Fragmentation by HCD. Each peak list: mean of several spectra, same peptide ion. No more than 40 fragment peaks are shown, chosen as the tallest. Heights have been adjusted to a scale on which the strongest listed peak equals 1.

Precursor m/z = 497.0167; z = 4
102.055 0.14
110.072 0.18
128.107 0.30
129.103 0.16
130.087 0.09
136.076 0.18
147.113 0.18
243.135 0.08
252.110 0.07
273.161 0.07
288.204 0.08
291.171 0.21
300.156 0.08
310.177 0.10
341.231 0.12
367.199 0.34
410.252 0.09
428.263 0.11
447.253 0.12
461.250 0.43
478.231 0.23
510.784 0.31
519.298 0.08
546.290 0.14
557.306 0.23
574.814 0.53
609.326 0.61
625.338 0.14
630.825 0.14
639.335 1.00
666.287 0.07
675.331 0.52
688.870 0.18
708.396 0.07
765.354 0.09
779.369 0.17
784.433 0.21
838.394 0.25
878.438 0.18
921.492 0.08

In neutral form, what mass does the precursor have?
Using (m/z − 1.00728) × 4, the mass is 1984.038 Da.

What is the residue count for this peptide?
17 residues long.

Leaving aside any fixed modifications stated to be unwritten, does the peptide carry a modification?
Modifications to report: none.

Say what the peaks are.
y1+ +K (147.113) | y2+ +Y (310.177) | y3+ +G (367.199) | y5+ +LE (609.326) | y6+ +V (708.396) | b3+ +RLA (341.231) | b4+ +S (428.263) | b5+ +E (557.306) | b7+ +LN (784.433) | b8+ +H (921.492) | b8++ (461.250) | b9++ +V (510.784) | b10++ +Q (574.814) | b11++ +E (639.335) | b12++ +V (688.870) | y1-H2O+ (129.103) | y1-NH3+ (130.087) | y4-H2O+ (478.231) | b4-H2O+ (410.252) | b11-NH3++ (630.825) | EL internal (243.135) | NH internal (252.110) | LEG internal (300.156) | immonium E (102.055) | immonium H (110.072) | immonium Y (136.076)

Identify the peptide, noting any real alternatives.
RLASELNHVQEVLEGYK (very strong, 99%)

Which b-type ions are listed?
b3, b4, b5, b7, b8, b9, b10, b11 and b12.

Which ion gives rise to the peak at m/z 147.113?
For m/z 147.113, the assignment is y1+: the last residue (K), charge 1+.